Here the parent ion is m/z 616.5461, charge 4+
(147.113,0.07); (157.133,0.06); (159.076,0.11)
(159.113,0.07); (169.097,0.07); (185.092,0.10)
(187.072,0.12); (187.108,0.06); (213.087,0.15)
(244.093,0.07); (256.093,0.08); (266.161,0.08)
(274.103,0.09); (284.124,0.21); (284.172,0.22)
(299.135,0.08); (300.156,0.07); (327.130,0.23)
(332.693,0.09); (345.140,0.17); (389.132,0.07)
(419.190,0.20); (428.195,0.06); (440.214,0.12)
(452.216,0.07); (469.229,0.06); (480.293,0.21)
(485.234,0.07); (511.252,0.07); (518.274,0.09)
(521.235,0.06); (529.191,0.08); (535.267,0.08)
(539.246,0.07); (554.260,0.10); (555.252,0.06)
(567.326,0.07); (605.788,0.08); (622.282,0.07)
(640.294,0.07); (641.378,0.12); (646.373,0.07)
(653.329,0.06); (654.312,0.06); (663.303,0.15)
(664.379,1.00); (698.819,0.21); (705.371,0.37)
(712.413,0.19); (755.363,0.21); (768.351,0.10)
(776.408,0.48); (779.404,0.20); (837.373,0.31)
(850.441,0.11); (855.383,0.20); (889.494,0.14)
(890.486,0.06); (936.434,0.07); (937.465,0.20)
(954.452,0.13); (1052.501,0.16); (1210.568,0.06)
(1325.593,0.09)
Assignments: 147.11 is y1, 284.17 is y2, 480.29 is y4, 567.33 is y5, 664.38 is y6, 332.69 is y6^2, 779.40 is y7, 850.44 is y8, 937.47 is y9, 1052.50 is y10, 1210.57 is y12, 605.79 is y12^2, 1325.59 is y13, 663.30 is y13^2, 698.82 is y14^2, 755.36 is y15^2, 213.09 is b2, 284.12 is b3, 452.22 is b5, 539.25 is b6, 640.29 is b7, 768.35 is b8, 855.38 is b9, 954.45 is b10, 266.16 is y2-H2O, 646.37 is y6-H2O, 521.24 is b6-H2O, 622.28 is b7-H2O, 837.37 is b9-H2O, 936.43 is b10-H2O, 185.09 is a2, 511.25 is a6, 159.08 is internal-AS, 159.11 is internal-SV-CO, 169.10 is internal-PA, 187.07 is internal-AD, 187.11 is internal-SV, 244.09 is internal-ADG, 256.09 is internal-DGT-H2O, 274.10 is internal-DGT, 300.16 is internal-LAD, 345.14 is internal-ADGT, 389.13 is internal-DGTD, 485.23 is internal-PASTQ, 518.27 is internal-PSPVH
What it could be:
1. DPAPASTQSVLADGTDSADPSPVHK (confidence 85%)
2. PDAPASTQSVLADGTDSADPSPVHK (confidence 15%)
These differ by one swap of neighbours.
PTMs: none
Chemical formula: C103H163N29O41
Monoisotopic mass: 2462.1561 Da
Mass error: -0.3 ppm
Matched intensity: 70%
Backbone bonds with an ion: 20 of 24
Protein: Protein FAM13C (FAM13C, Q8NE31)
Residues: 180-204
Observed mass: 2462.155 Da

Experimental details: organism=Homo sapiens. For digestion, trypsin was used. MS/MS fragmentation: HCD.